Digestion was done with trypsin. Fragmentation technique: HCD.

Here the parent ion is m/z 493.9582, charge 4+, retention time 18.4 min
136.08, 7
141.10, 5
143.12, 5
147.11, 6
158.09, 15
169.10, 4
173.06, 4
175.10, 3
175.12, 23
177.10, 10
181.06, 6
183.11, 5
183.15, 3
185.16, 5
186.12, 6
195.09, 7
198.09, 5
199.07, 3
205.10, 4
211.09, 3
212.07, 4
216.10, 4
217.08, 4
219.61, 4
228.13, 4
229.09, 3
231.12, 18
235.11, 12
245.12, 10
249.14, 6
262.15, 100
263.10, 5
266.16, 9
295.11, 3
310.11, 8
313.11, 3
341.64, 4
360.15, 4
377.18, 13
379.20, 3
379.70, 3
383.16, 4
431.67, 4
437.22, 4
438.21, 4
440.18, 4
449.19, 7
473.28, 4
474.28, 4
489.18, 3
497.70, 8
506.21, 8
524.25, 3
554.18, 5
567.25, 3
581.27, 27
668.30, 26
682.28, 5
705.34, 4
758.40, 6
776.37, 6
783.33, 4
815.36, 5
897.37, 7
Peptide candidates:
- KHGDEDTNNM[Oxidation]FSGFDSR [0.99]
Modifications: oxidation on M10 | Elemental formula: C80H117N25O32S | Calculated mass: 1971.8017 Da | Precursor error: +1.0 ppm | Share of listed intensity explained: 72% | Cleavages seen: 13 of 16 | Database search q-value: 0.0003 | Observed mass: 1971.804 Da | Order not fixed by the main ion series: K1-H2, G3-D4, M10-F11
Peaks accounted for:
158.09 y1-NH3
173.06 internal GD
175.12 y1
177.10 internal GF-CO
195.09 internal HG
198.09 internal TN-H2O
199.07 internal DT-H2O
205.10 internal GF
211.09 b4-NH3++
216.10 internal TN
217.08 internal DT
219.61 b4++
229.09 internal NN
235.11 internal FS
245.12 y2-NH3
249.14 b2-NH3
262.15 y2
263.10 internal FD
266.16 b2
310.11 internal HGD
341.64 b6++
360.15 y3-NH3
377.18 y3
383.16 b7-H2O++
438.21 b4
440.18 b8-H2O++
449.19 b8++
497.70 b9-NH3++
506.21 b9++
524.25 y4
567.25 b5
581.27 y5
668.30 y6
682.28 b6
783.33 b7
897.37 b8